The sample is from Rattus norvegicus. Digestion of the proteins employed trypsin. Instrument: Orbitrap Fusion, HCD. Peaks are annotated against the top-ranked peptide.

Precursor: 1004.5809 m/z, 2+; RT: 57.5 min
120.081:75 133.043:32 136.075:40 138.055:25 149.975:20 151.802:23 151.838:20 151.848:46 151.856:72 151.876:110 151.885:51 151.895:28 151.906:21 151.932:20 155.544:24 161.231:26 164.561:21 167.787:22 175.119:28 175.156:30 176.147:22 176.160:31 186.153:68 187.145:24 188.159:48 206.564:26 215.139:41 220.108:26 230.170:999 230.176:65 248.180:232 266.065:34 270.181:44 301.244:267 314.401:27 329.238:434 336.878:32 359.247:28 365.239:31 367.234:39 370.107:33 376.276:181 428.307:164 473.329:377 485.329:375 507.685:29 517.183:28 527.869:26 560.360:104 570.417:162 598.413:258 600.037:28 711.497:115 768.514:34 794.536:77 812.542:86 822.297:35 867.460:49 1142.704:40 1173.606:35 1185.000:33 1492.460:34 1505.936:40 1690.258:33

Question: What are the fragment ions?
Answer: 376.276 [y1], 473.329 [y2], 560.360 [y3], 867.460 [y5], 329.238 [b1], 428.307 [b2], 485.329 [b3], 598.413 [b4], 711.497 [b5], 812.542 [b6], 359.247 [y1-17], 794.536 [b6-18], 301.244 [a1], 570.417 [a4], 187.145 [IT-28 internal], 215.139 [IT internal], 270.181 [VGL internal], 120.081 [Imm-F], 133.043 [Imm-C(cam)], 230.170 [cleaved tag]

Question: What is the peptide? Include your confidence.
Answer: (+229.16)-VVGLITITDC(+57.02)FSPK(+229.16) (confident)

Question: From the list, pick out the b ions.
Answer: b1, b2, b3, b4, b5 and b6.

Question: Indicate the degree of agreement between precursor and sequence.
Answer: Taking 1004.5813 as the calculated m/z, the error equals -0.4 ppm.